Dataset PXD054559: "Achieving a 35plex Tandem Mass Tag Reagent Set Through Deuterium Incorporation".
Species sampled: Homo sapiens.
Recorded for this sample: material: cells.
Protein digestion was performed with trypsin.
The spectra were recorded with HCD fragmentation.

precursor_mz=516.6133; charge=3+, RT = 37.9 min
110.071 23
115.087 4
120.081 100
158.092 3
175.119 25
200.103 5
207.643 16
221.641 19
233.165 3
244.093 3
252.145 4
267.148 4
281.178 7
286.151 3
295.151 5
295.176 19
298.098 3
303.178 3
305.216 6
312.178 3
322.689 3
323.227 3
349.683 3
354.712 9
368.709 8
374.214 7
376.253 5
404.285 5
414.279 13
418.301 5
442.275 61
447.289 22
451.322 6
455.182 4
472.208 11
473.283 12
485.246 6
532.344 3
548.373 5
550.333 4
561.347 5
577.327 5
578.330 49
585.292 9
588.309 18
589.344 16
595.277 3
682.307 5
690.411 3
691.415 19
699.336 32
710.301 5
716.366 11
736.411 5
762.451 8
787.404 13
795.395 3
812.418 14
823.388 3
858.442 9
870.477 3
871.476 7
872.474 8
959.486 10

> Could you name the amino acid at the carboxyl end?
The residue is arginine (R).

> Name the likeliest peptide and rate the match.
[TMTpro]-HFFINIC[Carbamidomethyl]HR (secure, 99%)

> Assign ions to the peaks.
immonium H 110.071, immonium F 120.081, y1-NH3 158.092, y1 175.119, b1^2 221.641, y2-NH3 295.151, b2^2 295.176, int. C[Carbamidomethyl]H 298.098, whole tag 305.216, y2 312.178, b3^2 368.709, a1 414.279, b1 442.275, y3-NH3 455.182, y3 472.208, a2 561.347, y4 585.292, b2 589.344, y5-NH3 682.307, y5 699.336, b3 736.411, y6-NH3 795.395, y6 812.418, y7 959.486

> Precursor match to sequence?
We calculate m/z 516.6123, so the error is +1.9 ppm.